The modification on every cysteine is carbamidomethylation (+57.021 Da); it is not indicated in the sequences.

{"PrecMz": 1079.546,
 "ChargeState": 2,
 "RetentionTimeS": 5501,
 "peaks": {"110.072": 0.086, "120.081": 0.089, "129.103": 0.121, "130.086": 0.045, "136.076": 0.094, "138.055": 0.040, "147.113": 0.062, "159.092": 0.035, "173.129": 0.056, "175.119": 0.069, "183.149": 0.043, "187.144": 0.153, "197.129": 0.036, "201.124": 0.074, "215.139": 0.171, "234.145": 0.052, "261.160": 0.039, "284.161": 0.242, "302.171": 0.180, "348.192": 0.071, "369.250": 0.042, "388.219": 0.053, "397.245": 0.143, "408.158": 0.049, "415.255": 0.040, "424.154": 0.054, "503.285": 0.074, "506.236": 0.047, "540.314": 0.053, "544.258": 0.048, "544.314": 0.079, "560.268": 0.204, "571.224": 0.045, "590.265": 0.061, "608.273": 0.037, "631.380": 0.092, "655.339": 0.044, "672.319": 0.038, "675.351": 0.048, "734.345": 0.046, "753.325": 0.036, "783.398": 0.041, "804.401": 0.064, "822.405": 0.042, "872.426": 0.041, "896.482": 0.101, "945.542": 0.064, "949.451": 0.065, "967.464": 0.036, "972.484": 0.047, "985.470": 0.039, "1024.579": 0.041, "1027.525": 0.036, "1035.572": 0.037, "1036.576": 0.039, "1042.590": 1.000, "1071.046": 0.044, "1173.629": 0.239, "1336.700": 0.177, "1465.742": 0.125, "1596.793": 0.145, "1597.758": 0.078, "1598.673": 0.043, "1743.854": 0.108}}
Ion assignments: 147.113 [y1]; 503.285 [y4]; 631.380 [y5]; 945.542 [y9]; 1042.590 [y10]; 1173.629 [y11]; 1336.700 [y12]; 1465.742 [y13]; 1596.793 [y14]; 1743.854 [y15]; 872.426 [y15++]; 972.484 [y17++]; 215.139 [b2]; 302.171 [b3]; 415.255 [b4]; 822.405 [b7]; 985.470 [b8]; 129.103 [y1-H2O]; 130.086 [y1-NH3]; 1024.579 [y10-H2O]; 197.129 [b2-H2O]; 284.161 [b3-H2O]; 397.245 [b4-H2O]; 544.314 [b5-H2O]; 675.351 [b6-H2O]; 804.401 [b7-H2O]; 967.464 [b8-H2O]; 187.144 [a2]; 1071.046 [p-NH3++]; 173.129 [internal LS-CO]; 201.124 [internal LS]; 261.160 [internal IF]; 348.192 [internal SIF]; 408.158 [internal FME]; 424.154 [internal MEY]; 540.314 [internal PGGSIK]; 571.224 [internal FMEY]; 120.081 [Imm-F]; 136.076 [Imm-Y]
Putative IDs:
1. TLSIFMEYMPGGSIKDQLK: very strong, 99%
Backbone bonds with an ion: 12 of 18
Source protein: Mitogen-activated protein kinase kinase kinase 2 (MAP3K2, Q9Y2U5)
Species: Homo sapiens

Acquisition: The sample comes from Homo sapiens. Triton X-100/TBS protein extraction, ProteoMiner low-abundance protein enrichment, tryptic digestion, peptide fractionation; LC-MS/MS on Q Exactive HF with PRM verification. Experimental condition: material: bladder tissue; method: LC-MS/MS, Q Exactive HF. Peptides were produced with trypsin as the protease. Spectra were acquired by HCD fragmentation.